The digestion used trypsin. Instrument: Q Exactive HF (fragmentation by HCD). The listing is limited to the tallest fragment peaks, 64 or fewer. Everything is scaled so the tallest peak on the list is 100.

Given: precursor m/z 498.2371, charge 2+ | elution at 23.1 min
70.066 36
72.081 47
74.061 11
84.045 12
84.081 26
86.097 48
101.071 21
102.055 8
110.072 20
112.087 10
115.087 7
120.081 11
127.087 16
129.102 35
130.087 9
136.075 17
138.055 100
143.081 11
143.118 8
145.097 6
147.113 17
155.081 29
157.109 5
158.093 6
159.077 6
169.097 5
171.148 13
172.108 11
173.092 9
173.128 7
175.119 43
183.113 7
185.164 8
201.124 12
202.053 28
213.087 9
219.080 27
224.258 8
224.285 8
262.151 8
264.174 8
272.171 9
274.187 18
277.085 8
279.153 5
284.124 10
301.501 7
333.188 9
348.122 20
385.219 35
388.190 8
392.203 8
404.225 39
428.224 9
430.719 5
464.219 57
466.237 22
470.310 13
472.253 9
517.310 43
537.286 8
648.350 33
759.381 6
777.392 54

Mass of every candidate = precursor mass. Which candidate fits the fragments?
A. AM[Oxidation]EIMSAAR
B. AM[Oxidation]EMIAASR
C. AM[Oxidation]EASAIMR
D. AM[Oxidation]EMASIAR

Candidate B.

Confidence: 99%
Assignments:
E-H2O immonium: 84.05
L/I immonium: 86.10
E immonium: 102.06
R-NH3 immonium: 112.09
b2-CH4SO: 155.08
y1-H2O: 157.11
y1-NH3: 158.09
y1: 175.12
b2: 219.08
y2: 262.15
b3-CH4SO: 284.12
y3: 333.19
b3: 348.12
y4: 404.23
parent-CH4SO(2+): 466.24
y5: 517.31
y6: 648.35
y7-H2O: 759.38
y7: 777.39